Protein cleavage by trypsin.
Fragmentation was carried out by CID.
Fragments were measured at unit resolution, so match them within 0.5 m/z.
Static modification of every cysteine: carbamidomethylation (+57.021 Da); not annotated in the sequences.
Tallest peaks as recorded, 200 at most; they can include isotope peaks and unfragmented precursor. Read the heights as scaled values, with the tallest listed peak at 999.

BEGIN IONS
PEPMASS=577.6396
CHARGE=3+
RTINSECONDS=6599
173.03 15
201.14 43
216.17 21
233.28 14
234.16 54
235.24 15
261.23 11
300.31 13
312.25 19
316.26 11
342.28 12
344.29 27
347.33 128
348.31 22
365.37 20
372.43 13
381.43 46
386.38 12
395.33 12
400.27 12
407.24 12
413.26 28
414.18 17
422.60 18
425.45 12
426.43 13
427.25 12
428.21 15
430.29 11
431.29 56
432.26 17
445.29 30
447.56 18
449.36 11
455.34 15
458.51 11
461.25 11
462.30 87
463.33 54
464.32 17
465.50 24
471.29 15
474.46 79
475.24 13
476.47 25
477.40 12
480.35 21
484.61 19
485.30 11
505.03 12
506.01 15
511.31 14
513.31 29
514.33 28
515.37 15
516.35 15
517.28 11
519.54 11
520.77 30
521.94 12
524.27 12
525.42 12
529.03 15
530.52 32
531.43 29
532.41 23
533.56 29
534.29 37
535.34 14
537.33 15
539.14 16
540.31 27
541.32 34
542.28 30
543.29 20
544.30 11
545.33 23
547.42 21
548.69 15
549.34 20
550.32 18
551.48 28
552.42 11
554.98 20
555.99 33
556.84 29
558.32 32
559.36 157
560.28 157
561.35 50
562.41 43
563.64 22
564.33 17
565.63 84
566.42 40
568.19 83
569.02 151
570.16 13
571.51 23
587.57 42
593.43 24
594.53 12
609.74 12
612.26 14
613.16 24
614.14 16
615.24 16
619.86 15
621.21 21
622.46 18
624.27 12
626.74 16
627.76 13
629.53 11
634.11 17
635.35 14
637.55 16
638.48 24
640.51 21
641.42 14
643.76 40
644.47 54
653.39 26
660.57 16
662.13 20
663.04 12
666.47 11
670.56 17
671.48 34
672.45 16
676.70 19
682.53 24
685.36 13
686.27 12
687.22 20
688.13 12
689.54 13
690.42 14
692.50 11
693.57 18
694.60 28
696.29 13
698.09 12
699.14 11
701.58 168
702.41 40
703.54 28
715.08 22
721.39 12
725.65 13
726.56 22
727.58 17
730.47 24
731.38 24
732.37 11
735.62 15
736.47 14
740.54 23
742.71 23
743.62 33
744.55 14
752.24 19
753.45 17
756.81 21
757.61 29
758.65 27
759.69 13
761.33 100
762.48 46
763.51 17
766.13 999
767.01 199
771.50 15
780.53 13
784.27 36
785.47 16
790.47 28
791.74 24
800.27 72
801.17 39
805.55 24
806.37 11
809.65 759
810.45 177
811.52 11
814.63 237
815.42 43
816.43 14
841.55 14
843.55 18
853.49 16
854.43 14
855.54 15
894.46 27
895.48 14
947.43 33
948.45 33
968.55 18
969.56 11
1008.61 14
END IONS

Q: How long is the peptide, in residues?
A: Number of residues: 14.

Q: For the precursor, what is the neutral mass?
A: 1729.897 Da, obtained as 3 × (m/z − 1.00728).

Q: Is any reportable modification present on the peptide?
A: No, none.

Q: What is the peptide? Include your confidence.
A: LSEDIIIWPEEMKK
Posterior probability: 99%
Other possibilities: nothing close

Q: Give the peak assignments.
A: 201.14 -> b2; 445.29 -> b4; 462.30 -> y11-H2O 3+ or y11-NH3 3+; 558.32 -> b5; 671.48 -> b6; 672.45 -> b6 M+1; 701.58 -> y11 2+; 761.33 -> y6; 762.48 -> y6 M+1; 766.13 -> y12 2+; 809.65 -> y13 2+; 947.43 -> y7